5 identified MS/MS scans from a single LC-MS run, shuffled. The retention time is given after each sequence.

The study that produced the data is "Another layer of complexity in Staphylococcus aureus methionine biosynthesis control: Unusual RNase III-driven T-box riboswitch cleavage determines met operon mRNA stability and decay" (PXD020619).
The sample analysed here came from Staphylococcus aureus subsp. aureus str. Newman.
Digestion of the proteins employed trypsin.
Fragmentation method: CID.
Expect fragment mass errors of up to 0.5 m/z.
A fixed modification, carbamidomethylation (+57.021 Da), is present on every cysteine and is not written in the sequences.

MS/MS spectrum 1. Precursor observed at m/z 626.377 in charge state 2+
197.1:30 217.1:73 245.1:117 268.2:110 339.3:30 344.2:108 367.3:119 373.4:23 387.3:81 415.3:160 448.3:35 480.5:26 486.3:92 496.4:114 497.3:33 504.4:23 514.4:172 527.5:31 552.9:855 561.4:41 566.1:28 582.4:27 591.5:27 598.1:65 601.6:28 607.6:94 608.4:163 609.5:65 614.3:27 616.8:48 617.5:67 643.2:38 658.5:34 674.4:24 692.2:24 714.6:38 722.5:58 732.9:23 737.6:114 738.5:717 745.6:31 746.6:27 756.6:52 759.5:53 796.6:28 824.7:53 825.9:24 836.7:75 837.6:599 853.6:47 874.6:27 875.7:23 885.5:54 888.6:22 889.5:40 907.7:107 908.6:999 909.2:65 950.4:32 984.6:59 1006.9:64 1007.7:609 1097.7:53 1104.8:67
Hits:
1. FPVAVIEEVLK[Label:13C(6)15N(2)] | 99%
Peak annotations: 245.1 (b2) | 268.2 (y2) | 344.2 (b3) | 367.3 (y3) | 387.3 (a4) | 415.3 (b4) | 486.3 (a5) | 496.4 (y4) | 497.3 (y4 13C) | 504.4 (y9^2) | 514.4 (b5) | 552.9 (y10^2) | 608.4 (y5-NH3) | 617.5 (parent-H2O^2) | 738.5 (y6) | 756.6 (b7) | 837.6 (y7) | 885.5 (b8) | 908.6 (y8) | 984.6 (b9) | 1007.7 (y9) | 1097.7 (b10) | 1104.8 (y10)
Retention time: 124.7 min

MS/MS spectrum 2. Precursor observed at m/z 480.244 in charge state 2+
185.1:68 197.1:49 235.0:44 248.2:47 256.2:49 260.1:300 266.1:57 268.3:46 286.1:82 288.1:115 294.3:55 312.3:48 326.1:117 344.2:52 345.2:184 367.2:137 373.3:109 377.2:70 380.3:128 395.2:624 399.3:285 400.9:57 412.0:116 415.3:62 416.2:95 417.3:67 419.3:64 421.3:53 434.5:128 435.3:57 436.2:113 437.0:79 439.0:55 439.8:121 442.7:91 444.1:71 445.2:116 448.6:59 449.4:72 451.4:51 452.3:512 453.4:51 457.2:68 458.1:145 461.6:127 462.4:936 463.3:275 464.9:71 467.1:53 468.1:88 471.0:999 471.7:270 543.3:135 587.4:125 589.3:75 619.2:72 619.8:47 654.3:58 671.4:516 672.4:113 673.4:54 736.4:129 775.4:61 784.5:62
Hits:
1. GR[Label:13C(6)15N(4)]FSETSR[Label:13C(6)15N(4)] | 99%
Peak annotations: 185.1 (y1) | 373.3 (y3) | 458.1 (b4) | 471.0 (parent-H2O^2) | 587.4 (b5) | 589.3 (y5) | 671.4 (b6-NH3) | 672.4 (b6-NH3 13C) | 736.4 (y6) | 775.4 (b7)
Retention time: 17.9 min

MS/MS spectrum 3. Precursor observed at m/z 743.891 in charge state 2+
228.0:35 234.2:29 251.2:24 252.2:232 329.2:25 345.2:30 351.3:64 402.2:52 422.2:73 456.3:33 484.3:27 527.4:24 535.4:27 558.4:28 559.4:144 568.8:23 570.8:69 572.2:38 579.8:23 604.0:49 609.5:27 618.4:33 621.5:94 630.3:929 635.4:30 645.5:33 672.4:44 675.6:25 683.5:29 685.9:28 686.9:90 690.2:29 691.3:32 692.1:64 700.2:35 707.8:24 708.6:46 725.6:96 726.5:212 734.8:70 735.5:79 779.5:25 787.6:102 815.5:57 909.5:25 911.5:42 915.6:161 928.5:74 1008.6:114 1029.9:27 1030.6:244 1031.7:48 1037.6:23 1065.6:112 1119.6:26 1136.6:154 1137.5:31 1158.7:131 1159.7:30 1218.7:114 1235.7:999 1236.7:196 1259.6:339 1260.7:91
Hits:
1. NITQDQDIHAVPK[Label:13C(6)15N(2)] | 99%
Peak annotations: 234.2 (y2-H2O) | 252.2 (y2) | 329.2 (b3) | 351.3 (y3) | 422.2 (y4) | 559.4 (y5) | 572.2 (b5) | 621.5 (y11-H2O^2) | 630.3 (y11^2) | 672.4 (y6) | 686.9 (y12^2) | 700.2 (b6) | 787.6 (y7) | 815.5 (b7) | 911.5 (b8-NH3) | 915.6 (y8) | 928.5 (b8) | 1030.6 (y9) | 1031.7 (y9 13C) | 1065.6 (b9) | 1119.6 (b10-NH3) | 1136.6 (b10) | 1137.5 (b10 13C) | 1158.7 (y10) | 1159.7 (y10 13C) | 1218.7 (b11-NH3) | 1235.7 (b11) | 1236.7 (b11 13C) | 1259.6 (y11) | 1260.7 (y11 13C)
Retention time: 45.1 min

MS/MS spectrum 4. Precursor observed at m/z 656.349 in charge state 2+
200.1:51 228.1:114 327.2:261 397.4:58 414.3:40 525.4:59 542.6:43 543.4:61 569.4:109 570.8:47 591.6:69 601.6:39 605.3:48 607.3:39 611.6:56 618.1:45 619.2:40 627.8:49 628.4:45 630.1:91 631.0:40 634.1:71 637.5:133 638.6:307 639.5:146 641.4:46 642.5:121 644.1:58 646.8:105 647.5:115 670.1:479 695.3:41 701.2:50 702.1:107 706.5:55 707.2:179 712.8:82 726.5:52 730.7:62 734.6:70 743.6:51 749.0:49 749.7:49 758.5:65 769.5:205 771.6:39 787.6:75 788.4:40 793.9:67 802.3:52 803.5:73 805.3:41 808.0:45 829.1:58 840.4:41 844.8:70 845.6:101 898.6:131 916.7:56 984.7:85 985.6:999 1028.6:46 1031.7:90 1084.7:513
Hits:
1. NLVSEVTDAVEK[Label:13C(6)15N(2)] | 99%
Peak annotations: 327.2 (b3) | 397.4 (b4-NH3) | 414.3 (b4) | 525.4 (b5-H2O) | 543.4 (b5) | 569.4 (y5) | 642.5 (b6) | 647.5 (parent-H2O^2) | 726.5 (b7-NH3) | 769.5 (y7) | 898.6 (y8) | 985.6 (y9) | 1028.6 (b10) | 1084.7 (y10)
Retention time: 104.2 min

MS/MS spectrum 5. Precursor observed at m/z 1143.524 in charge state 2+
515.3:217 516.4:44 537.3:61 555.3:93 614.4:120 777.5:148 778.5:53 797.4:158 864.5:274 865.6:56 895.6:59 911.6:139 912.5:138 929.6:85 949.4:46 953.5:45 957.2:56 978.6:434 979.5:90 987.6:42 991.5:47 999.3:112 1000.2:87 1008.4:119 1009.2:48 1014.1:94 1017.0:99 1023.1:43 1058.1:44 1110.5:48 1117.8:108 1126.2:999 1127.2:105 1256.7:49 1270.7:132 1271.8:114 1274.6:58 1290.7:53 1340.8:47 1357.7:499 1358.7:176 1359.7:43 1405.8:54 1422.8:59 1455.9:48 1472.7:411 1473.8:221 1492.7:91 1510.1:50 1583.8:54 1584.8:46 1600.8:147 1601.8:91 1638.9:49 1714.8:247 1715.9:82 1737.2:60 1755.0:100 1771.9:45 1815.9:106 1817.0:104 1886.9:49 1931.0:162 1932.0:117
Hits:
1. QNIDTNQDSEYNSYVNFVK[Label:13C(6)15N(2)] | 99%
Peak annotations: 515.3 (y4) | 516.4 (y4 13C) | 555.3 (b5-NH3) | 614.4 (y5) | 777.5 (y6) | 778.5 (y6 13C) | 797.4 (b7-NH3) | 864.5 (y7) | 865.6 (y7 13C) | 911.6 (b8-H2O) | 929.6 (b8) | 957.2 (y16-H2O^2) | 978.6 (y8) | 979.5 (y8 13C) | 1270.7 (y10) | 1271.8 (y10 13C) | 1290.7 (b11-H2O) | 1340.8 (y11-NH3) | 1357.7 (y11) | 1358.7 (y11 13C) | 1422.8 (b12) | 1472.7 (y12) | 1473.8 (y12 13C) | 1492.7 (b13-NH3) | 1583.8 (y13-NH3) | 1584.8 (y13-NH3 13C) | 1600.8 (y13) | 1601.8 (y13 13C) | 1714.8 (y14) | 1715.9 (y14 13C) | 1771.9 (b15) | 1815.9 (y15) | 1817.0 (y15 13C) | 1931.0 (y16) | 1932.0 (y16 13C)
Retention time: 96.1 min